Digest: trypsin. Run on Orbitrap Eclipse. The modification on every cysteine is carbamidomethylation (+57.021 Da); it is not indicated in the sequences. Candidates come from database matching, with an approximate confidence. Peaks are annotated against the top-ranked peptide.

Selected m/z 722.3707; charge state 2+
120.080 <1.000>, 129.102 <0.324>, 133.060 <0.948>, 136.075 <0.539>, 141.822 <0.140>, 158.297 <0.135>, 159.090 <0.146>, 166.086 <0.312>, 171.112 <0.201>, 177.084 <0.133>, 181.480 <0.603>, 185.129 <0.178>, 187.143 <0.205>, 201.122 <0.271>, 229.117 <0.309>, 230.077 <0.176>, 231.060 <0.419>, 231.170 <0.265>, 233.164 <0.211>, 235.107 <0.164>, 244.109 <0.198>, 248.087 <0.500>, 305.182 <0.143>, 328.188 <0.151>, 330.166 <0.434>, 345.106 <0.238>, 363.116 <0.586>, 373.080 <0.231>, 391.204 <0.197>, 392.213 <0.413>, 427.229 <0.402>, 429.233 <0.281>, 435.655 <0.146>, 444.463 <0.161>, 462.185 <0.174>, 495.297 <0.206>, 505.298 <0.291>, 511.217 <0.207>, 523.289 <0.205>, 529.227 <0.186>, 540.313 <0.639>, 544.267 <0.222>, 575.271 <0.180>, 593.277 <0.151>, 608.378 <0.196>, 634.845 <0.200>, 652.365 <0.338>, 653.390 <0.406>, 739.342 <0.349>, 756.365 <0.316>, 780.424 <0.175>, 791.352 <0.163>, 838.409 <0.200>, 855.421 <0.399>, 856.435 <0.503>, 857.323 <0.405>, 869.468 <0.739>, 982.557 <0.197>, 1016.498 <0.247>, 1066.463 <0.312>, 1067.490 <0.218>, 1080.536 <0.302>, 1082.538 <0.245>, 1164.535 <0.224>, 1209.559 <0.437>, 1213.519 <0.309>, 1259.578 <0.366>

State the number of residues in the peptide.
Number of residues: 13.

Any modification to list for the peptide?
No.

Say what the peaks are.
mz,ion
133.060,y1
248.087,y2
363.116,y3
462.185,y4
575.271,y5
791.352,y7
185.129,b2
427.229,b4
540.313,b5
653.390,b6
869.468,b8
982.557,b9
230.077,y2-H2O
231.060,y2-NH3
345.106,y3-H2O
523.289,b5-NH3
328.188,int DLV
330.166,int LTD
429.233,int TDLV

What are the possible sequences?
LANQLLTDLVDDN - 0.99

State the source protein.
Pre-mRNA-processing-splicing factor 8 (PRPF8, Q6P2Q9), residues 241 to 253.

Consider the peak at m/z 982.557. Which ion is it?
The signal at m/z 982.557 is annotated b9: the first 9 residues (LANQLLTDL), charge 1+.

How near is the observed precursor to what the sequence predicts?
Against the calculated m/z of 722.3699, the error is +1.1 ppm.